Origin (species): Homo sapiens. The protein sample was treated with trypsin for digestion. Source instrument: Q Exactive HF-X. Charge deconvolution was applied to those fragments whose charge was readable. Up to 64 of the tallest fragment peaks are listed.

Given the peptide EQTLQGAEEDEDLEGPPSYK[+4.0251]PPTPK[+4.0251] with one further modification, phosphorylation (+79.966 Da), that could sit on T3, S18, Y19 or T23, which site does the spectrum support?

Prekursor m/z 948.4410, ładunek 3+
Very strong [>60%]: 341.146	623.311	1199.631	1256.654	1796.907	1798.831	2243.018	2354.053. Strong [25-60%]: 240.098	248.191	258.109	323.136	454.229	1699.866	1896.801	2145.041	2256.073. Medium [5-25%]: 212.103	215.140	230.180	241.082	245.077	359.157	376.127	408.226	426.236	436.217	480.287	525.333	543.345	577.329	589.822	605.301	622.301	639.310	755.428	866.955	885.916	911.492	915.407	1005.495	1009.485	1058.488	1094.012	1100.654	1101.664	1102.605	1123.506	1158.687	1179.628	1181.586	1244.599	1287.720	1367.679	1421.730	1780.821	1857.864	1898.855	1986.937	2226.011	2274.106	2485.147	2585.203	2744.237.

The modification sits at T23, so the peptide is EQTLQGAEEDEDLEGPPSYK[+4.0251]PPT[+79.9663]PK[+4.0251]. Evidence: y5 at 623.311 and y6 at 755.428. Fits T23. Does not fit Y19. Checked against y5 at 623.311 and y6 at 755.428: T23 fits, no fit for S18. The modification must be on T23, not on T3, to fit y5 at 623.311, y10 at 1199.631 and y11 at 1256.654.

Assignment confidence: 0.99
Annotation: 341.146 (b3-18), 1256.654 (y11), 2354.053 (y21-18), 1199.631 (y10), 623.311 (y5), 248.191 (y2), 240.098 (b2-18), 454.229 (b4-18), 258.109 (b2), 359.157 (b3), 1158.687 (y11-98), 2485.147 (y22), 2274.106 (y21-98), 1101.664 (y10-98), 2226.011 (y20-18), 1058.488 (y18(2+)), 1857.864 (y16), 525.333 (y5-98), 639.310 (b6-18), 241.082 (b2-17), 577.329 (internal PPSYK[+4.0251]), 215.140 (internal TL), 605.301 (y5-18), 376.127 (internal PPT[+79.9663]), 1986.937 (y17), 755.428 (y6), 1287.720 (y12-98), 245.077 (internal ED), 1094.012 (y19(2+)), 230.180 (y2-18), 1009.485 (y18-98(2+)), 1367.679 (y12-18)